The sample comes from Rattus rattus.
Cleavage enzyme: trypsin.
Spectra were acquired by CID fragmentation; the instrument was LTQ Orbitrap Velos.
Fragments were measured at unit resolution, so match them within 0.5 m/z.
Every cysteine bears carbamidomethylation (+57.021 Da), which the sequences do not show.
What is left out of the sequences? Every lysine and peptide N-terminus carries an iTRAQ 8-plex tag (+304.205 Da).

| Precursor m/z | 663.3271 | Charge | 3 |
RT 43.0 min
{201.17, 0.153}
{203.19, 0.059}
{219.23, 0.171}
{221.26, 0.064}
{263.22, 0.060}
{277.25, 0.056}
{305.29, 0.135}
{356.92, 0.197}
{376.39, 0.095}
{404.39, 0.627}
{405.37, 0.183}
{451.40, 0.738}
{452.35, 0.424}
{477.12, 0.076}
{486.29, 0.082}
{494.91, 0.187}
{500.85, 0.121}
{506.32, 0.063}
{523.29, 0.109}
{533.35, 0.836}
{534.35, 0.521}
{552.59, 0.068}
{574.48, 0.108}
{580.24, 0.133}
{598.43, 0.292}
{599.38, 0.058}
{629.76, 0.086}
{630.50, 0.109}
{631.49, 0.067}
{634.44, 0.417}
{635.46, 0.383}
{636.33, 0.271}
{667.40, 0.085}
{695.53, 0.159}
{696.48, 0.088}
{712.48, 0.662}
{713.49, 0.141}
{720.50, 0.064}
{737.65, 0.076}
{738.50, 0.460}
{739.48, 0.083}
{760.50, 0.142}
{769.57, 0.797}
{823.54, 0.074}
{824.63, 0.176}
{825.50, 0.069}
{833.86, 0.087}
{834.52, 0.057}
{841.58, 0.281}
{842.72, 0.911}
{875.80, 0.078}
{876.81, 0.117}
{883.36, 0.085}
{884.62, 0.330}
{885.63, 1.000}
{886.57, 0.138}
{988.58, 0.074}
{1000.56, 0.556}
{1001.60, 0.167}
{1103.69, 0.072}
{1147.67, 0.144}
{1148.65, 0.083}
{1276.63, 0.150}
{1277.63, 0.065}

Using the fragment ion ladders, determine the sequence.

The precursor's neutral mass is 1986.959 Da, given m/z 663.3271 and charge 3+.

Starting from water plus a proton (19.018), the y series reads from the C-terminus:
y1 451.40: +432.38 = K(+304.21)
y2 598.43: +147.03 = tentatively F, or M(+15.99)
y3 712.48: +114.05 = N
y4 841.58: +129.10 = E
y5 988.58: +147.00 = F
y6 1103.69: +115.11 = D
Step from the last y ion to MH+: 884.28 = a gap (residues unknown)

b ladder, starting at 1.007 for a proton, read from the N-terminus:
b2 523.29: +522.28 = possibly A + F, or A + M(+15.99), or M + S, after taking off the terminal +304.21
b4 667.40: +144.11 = possibly G + S
b5 738.50: +71.10 = A
b6 885.63: +147.13 = F
b7 1000.56: +114.93 = D
b8 1147.67: +147.11 = F
b9 1276.63: +128.96 = E
Remainder from the last b ion to MH+ minus water: 693.33 = a gap (residues unknown)

Putting the steps together: [522.28][144.11]AFDFEN[147.03]K. This is not a full sequence.

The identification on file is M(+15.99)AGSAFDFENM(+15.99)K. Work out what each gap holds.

(+304.21)-M(+15.99)A accounts for the 522.28 gap (calc. 522.278).
GS accounts for the 144.11 gap (calc. 144.053).
M(+15.99) accounts for the 147.03 gap (calc. 147.035).
Total: 1986.964 Da calculated, 1986.959 Da from the precursor.

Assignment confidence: 99%
Fragment assignments: 885.63 is b6, 769.57 is b11²⁺, 451.40 is y1, 712.48 is y3, 1000.56 is b7, 738.50 is b5, 598.43 is y2, 841.58 is y4, 356.92 is y3²⁺, 494.91 is y5²⁺, 1001.60 is b7 isotope, 1276.63 is b9, 1147.67 is b8, 713.49 is y3 isotope, 886.57 is b6 isotope, 500.85 is b7²⁺, 523.29 is b2, 574.48 is b8²⁺, 667.40 is b4, 739.48 is b5 isotope, 1148.65 is b8 isotope, 823.54 is y4-H2O, 988.58 is y5, 1103.69 is y6, 1277.63 is b9 isotope, 720.50 is b5-H2O, 506.32 is b2-NH3, 599.38 is y2 isotope